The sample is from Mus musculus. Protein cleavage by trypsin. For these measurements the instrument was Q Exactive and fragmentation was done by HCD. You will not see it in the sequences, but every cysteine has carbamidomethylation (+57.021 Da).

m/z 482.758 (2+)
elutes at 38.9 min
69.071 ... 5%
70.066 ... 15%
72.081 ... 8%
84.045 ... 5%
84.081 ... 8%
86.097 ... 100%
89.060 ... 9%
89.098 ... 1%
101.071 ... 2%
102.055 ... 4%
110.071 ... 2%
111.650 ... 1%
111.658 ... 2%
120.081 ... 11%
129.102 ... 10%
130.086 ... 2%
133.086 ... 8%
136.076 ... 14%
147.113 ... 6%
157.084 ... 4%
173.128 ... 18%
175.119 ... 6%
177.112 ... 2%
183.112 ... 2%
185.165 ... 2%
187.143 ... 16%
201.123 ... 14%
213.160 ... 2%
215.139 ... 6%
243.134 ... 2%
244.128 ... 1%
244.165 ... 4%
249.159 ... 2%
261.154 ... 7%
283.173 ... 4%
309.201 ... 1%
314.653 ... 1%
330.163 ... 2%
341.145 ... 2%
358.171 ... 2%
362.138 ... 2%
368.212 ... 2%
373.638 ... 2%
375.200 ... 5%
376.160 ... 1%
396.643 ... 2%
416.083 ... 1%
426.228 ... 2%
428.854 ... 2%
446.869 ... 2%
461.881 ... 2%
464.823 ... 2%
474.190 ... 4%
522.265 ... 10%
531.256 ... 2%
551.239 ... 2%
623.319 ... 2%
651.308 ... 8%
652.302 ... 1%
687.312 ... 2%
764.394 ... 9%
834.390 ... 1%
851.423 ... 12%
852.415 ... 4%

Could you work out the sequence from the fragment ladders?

For precursor m/z 482.758 and charge 2+: neutral mass 963.501 Da.

y series, reading in from the C-terminus, initial value water plus a proton (19.018):
y1 147.113: +128.095 = K
y2 261.154: +114.041 = N
y3 375.200: +114.046 = N
y4 522.265: +147.065 = F
y5 651.308: +129.043 = E
y6 764.394: +113.086 = L/I
y7 851.423: +87.029 = S
From: last y ion; to: whole peptide (MH+); difference: 113.09 = L/I

The matched peptide reads ISLEFNNK and has a calculated mass of 963.503 Da. Note that the steps do not separate L from I.

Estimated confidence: 99%
Annotation:
* 84.05 = imm(E-18)
* 84.08 = imm(K-17)
* 86.10 = imm(L/I)
* 102.06 = imm(E)
* 120.08 = imm(F)
* 129.10 = y(1)-18
* 130.09 = y(1)-17
* 147.11 = y(1)
* 173.13 = a(2)
* 183.11 = b(2)-18
* 201.12 = b(2)
* 215.14 = int. LE-28
* 243.13 = int. LE
* 244.13 = y(2)-17
* 261.15 = y(2)
* 330.16 = int. SLE
* 358.17 = y(3)-17
* 375.20 = y(3)
* 376.16 = int. FNN
* 522.27 = y(4)
* 651.31 = y(5)
* 764.39 = y(6)
* 834.39 = y(7)-17
* 851.42 = y(7)